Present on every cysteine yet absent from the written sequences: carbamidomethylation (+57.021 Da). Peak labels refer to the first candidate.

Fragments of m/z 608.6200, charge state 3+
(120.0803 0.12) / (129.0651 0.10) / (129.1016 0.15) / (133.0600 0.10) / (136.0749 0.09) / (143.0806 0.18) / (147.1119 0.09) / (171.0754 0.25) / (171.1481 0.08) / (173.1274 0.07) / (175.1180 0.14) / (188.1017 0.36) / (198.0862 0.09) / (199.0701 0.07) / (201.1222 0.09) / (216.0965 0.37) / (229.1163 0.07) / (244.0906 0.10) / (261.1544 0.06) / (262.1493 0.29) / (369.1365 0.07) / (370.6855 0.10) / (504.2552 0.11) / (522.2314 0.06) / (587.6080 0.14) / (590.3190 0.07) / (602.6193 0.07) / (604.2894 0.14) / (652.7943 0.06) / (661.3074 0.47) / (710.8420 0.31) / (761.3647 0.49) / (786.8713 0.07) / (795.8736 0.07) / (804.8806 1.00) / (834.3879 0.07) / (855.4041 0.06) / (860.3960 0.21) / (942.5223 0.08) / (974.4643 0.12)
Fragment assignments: 173.13 [int TV-CO], 175.12 [y1], 188.10 [a2], 198.09 [b2-H2O], 199.07 [b2-NH3], 201.12 [int TV], 216.10 [b2], 262.15 [y2], 522.23 [y4], 602.62 [p-H2O+++], 604.29 [y10++], 652.79 [y11-NH3++], 661.31 [y11++], 710.84 [y12++], 761.36 [y13++], 795.87 [y14-H2O++], 804.88 [y14++], 855.40 [y15++]
Best candidate: NTSTVNSAREELMESR (prob. 99%)
Monoisotopic mass: 1822.8479 Da
Precursor error: -5.4 ppm
Matched intensity: 63%
Source protein: Lamin-B1 (LMNB1, P20700)
Species: Homo sapiens
Order taken from the database: S7-L12, M13-E14

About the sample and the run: The specimen is from Homo sapiens. Sample conditions: material: colorectal tissue, microdissected cells (FFPE); clinical group: adenoma. Fragmentation: HCD.